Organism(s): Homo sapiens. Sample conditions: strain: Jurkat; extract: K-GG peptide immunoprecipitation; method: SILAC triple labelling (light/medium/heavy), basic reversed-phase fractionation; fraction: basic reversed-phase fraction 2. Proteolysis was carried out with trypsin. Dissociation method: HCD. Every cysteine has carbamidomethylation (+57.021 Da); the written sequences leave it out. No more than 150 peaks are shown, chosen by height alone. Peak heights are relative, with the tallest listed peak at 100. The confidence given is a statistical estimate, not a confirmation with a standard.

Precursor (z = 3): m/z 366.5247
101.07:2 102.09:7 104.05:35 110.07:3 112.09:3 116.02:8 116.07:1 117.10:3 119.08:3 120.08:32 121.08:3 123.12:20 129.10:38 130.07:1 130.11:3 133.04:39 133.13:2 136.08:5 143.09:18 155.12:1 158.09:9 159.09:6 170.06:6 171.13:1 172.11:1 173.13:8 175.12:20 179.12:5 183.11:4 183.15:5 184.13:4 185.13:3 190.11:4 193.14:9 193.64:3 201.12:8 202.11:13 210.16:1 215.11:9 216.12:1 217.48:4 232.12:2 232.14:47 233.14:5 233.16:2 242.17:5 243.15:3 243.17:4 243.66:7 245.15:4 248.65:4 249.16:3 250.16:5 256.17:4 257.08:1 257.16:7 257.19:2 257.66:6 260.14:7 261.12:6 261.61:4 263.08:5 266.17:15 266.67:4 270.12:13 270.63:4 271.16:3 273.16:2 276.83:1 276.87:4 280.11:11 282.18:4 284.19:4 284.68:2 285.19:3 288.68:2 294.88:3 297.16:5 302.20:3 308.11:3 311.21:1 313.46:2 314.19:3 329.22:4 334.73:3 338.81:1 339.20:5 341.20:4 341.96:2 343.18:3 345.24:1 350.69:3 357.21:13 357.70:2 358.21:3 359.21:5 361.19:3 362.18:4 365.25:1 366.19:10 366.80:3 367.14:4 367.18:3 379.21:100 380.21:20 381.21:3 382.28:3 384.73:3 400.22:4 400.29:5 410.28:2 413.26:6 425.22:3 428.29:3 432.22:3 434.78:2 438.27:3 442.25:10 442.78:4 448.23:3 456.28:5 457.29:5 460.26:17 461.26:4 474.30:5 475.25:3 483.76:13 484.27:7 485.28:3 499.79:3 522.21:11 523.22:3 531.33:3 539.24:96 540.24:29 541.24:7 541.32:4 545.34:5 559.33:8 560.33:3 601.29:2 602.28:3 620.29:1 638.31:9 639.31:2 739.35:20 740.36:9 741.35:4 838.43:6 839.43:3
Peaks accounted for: 175.12 -> y(1) +R, 232.14 -> y(2) +G, 379.21 -> y(3) +F, 190.11 -> y(3)^2, 539.24 -> y(4) +C, 270.12 -> y(4)^2, 638.31 -> y(5) +V, 739.35 -> y(6) +T, 838.43 -> y(7) +V, 483.76 -> y(8)^2 +K, 260.14 -> b(2) +MK, 359.21 -> b(3) +V, 460.26 -> b(4) +T, 559.33 -> b(5) +V, 158.09 -> y(1)-17, 215.11 -> y(2)-17, 362.18 -> y(3)-17, 522.21 -> y(4)-17, 261.61 -> y(4)-17^2, 475.25 -> y(8)-17^2, 341.20 -> b(3)-18, 442.25 -> b(4)-18, 541.32 -> b(5)-18, 271.16 -> b(5)-18^2, 531.33 -> a(5), 173.13 -> int. VT-28, 183.11 -> int. VT-18, 201.12 -> int. VT, 280.11 -> int. CF-28, 308.11 -> int. CF, 311.21 -> int. KVT-18, 329.22 -> int. KVT, 428.29 -> int. KVTV, 104.05 -> Imm-M, 112.09 -> Imm-R-17, 120.08 -> Imm-F, 133.04 -> Imm-C(cam), 121.08 -> Imm-F isotope, 233.14 -> y(2) isotope, 270.63 -> y(4)^2 isotope, 380.21 -> y(3) isotope, 381.21 -> y(3) 2nd isotope, 461.26 -> b(4) isotope, 484.27 -> y(8)^2 isotope, 523.22 -> y(4)-17 isotope, 540.24 -> y(4) isotope, 560.33 -> b(5) isotope, 639.31 -> y(5) isotope, 740.36 -> y(6) isotope, 741.35 -> y(6) 2nd isotope, 839.43 -> y(7) isotope
Plausible peptides:
  MKVTVCFGR | 0.99
Chemical formula: C47H80N14O12S2
Theoretical neutral mass: 1096.5522 Da
Bonds covered: 8 of 8
Order not shown by the fragments: none